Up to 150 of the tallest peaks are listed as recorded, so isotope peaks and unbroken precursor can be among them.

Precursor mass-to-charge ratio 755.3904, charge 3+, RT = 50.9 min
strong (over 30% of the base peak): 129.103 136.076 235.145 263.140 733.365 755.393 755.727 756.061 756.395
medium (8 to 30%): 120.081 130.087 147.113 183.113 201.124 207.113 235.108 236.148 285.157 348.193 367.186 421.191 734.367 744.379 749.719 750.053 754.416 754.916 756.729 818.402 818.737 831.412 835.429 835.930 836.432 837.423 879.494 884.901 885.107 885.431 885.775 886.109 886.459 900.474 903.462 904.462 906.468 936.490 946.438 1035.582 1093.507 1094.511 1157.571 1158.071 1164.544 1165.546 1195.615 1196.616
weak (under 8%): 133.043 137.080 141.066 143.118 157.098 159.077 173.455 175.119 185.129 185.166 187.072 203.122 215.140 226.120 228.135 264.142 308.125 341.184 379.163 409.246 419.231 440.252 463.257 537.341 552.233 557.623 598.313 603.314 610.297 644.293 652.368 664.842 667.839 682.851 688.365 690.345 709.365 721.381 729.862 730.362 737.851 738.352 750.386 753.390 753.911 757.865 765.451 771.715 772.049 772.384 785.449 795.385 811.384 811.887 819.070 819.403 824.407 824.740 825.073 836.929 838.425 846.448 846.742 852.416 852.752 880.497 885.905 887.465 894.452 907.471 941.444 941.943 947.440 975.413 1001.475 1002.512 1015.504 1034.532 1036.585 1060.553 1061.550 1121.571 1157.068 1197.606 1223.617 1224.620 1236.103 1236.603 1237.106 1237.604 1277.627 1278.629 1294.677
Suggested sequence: FRVPWVDDKGQVQVNTGYR (prob. 99%)
Monoisotopic mass: 2263.1498 Da; Measured neutral mass: 2263.149 Da; Residues whose order the peaks leave open: F1-V6, G10-Q11, N15-Y18
Fragment assignments:
mz,ion
120.081,immonium F
136.076,immonium Y
137.080,immonium Y M+1
175.119,y1
610.297,y5
664.842,b11++
682.851,y12++
709.365,y6
749.719,prec-NH3+++
750.053,prec-NH3+++ M+1
750.386,prec-NH3+++ M+2
755.393,prec+++
755.727,prec+++ M+1
756.061,prec+++ M+2
756.395,prec+++ M+3
785.449,b6
837.423,y7
838.425,y7 M+1
900.474,b7
936.490,y8
1015.504,b8
1121.571,y10
Probable second peptide in the scan: AYIAFDSPEELEK [z=2] - y1 147.113, b2 235.108, b3 348.193, b4 419.231, y6 744.379, y7 831.412, y8 946.438, y9 1093.507, y10 1164.544, y11 1277.627

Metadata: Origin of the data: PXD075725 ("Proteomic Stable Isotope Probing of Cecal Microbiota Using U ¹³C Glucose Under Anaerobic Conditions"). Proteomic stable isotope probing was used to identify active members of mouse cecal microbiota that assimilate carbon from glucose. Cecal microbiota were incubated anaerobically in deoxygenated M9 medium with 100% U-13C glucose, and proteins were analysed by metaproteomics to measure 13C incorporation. Sample conditions: organism: mouse cecal microbiota; treatment: 100% U-13C glucose labelling; medium: deoxygenated M9 medium with 0.3 g/L sodium thioglycolate; setting: anaerobic incubation. Digestion: trypsin. Spectra from Orbitrap Fusion Lumos, fragmentation method HCD.